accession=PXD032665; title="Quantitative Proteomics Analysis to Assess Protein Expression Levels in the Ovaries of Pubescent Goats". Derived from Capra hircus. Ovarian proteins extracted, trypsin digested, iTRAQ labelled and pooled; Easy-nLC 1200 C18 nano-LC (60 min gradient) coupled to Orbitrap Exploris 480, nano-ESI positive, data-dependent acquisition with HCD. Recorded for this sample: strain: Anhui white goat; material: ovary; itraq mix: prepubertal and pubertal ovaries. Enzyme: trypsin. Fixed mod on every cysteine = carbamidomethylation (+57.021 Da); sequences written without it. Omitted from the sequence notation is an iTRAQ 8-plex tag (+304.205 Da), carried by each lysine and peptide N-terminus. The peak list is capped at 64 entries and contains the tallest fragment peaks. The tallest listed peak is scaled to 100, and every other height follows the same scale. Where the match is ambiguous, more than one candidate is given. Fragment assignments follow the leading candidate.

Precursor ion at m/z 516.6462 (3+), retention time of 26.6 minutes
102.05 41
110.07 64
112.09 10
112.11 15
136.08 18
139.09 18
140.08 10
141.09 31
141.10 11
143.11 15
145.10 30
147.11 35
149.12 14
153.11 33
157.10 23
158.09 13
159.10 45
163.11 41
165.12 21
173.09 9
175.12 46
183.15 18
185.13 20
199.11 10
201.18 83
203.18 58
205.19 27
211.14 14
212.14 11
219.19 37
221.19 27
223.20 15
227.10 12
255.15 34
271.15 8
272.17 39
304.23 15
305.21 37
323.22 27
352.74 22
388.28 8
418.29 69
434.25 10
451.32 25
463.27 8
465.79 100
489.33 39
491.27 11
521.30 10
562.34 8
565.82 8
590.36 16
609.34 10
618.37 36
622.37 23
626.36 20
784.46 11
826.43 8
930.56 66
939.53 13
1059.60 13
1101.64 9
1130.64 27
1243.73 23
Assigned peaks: imm. E 102.05; imm. R-17 112.09; y1-17 158.09; y1 175.12; y2-17 255.15; y2 272.17; cleaved tag 305.21; y3^2 352.74; b1 418.29; y5^2 465.79; b2 489.33; y6-18^2 521.30; y7^2 565.82; b3 618.37; y5 930.56; y6 1059.60; y7 1130.64
Peptide: LAEPEKPR (secure)
Chemical formula: C55[13C]14H118N18[15N]2O19; Theoretical neutral mass: 1546.9293 Da; Precursor error: -8.1 ppm; Backbone bonds with an ion: 6 of 7; Measured neutral mass: 1546.917 Da